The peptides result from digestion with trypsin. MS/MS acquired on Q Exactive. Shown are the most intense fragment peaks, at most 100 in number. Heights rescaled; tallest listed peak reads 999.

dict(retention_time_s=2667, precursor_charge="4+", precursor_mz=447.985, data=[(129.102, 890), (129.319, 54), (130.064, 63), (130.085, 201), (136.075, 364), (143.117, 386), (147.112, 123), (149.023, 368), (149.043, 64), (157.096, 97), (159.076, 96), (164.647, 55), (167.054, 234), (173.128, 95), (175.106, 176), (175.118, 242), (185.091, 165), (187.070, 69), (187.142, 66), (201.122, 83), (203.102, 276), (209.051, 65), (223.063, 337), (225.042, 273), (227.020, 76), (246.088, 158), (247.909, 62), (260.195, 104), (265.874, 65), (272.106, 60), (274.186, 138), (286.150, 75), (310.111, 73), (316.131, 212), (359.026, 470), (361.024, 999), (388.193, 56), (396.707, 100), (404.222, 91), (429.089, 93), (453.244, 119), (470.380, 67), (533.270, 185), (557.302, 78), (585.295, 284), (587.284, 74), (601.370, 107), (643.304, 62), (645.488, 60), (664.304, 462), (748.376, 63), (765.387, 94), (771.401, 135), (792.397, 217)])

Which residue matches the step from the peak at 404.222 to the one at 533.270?
The two peaks differ by 129.048; this matches glutamate (E), residue mass 129.043.

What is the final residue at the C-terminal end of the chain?
Arginine (R).

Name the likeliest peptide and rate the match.
AVREELDALKMEQTR (confidence 0.99)

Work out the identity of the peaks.
175.118 -> y1, 404.222 -> y3, 533.270 -> y4, 664.304 -> y5, 792.397 -> y6, 396.707 -> y6^2, 453.244 -> y7^2, 585.295 -> b5, 388.193 -> y6-17^2, 748.376 -> b13-18^2, 143.117 -> a2, 557.302 -> a5